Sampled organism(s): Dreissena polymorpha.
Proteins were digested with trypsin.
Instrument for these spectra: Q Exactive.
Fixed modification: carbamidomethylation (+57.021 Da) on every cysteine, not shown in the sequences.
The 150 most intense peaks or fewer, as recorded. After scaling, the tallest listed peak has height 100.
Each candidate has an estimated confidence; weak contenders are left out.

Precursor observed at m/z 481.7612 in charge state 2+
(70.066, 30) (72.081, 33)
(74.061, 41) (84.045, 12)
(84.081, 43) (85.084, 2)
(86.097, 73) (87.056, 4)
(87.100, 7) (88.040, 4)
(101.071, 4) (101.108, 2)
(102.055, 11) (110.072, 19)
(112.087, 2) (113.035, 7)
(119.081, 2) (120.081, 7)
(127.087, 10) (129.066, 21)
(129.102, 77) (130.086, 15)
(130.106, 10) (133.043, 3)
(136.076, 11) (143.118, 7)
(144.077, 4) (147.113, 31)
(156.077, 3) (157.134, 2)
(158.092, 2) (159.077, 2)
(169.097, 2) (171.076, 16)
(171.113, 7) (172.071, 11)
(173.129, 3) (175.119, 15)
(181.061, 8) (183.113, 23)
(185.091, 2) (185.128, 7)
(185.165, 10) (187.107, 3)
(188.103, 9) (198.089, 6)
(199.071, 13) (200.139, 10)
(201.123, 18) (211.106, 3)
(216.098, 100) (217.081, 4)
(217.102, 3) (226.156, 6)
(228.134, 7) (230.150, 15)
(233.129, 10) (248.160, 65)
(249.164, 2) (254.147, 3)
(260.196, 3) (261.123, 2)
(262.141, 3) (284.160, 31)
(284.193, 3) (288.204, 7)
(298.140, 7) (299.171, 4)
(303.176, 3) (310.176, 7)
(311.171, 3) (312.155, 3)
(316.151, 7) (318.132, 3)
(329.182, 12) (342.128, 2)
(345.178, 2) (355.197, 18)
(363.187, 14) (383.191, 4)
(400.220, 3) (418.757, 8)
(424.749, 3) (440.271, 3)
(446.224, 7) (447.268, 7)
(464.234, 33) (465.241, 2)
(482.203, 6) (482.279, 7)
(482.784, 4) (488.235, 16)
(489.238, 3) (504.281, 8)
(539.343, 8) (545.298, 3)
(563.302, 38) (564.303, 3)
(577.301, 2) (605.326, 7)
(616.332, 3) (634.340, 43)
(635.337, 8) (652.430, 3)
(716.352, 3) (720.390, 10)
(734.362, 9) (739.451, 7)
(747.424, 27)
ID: TNLAVTDTK
Posterior probability: 99%
Runners-up: none found
Formula: C40H71N11O16; Theoretical neutral mass: 961.5080 Da; Precursor error: -0.2 ppm; Matched intensity: 66%; Bonds covered: 7 of 8; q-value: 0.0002; Source protein: GOLD domain-containing protein (DPMN_086615, A0A9D4KQT4)
Peak assignments: 72.08 Imm-V, 74.06 a1, 84.08 Imm-K-NH3, 85.08 Imm-K-NH3 M+1, 86.10 Imm-L/I, 87.06 Imm-N, 87.10 Imm-L/I M+1, 88.04 Imm-D, 101.11 Imm-K, 129.10 y1-H2O, 130.09 y1-NH3, 130.11 y1-H2O M+1, 143.12 int(AV-CO), 147.11 y1, 157.13 int(LA-CO), 171.11 int(AV), 173.13 int(VT-CO), 183.11 int(VT-H2O), 185.13 int(LA), 188.10 a2, 198.09 b2-H2O, 199.07 b2-NH3, 200.14 int(NL-CO), 201.12 int(VT), 216.10 b2, 217.08 int(TD), 217.10 b2 M+1, 228.13 int(NL), 230.15 y2-H2O, 248.16 y2, 249.16 y2 M+1, 298.14 int(VTD-H2O), 299.17 int(NLA), 311.17 b3-H2O, 312.16 b3-NH3, 316.15 int(VTD), 318.13 int(TDT), 329.18 b3, 345.18 y3-H2O, 363.19 y3, 383.19 b4-NH3, 400.22 b4, 446.22 y4-H2O, 464.23 y4, 465.24 y4 M+1, 545.30 y5-H2O, 563.30 y5, 564.30 y5 M+1, 616.33 y6-H2O, 634.34 y6, 747.42 y7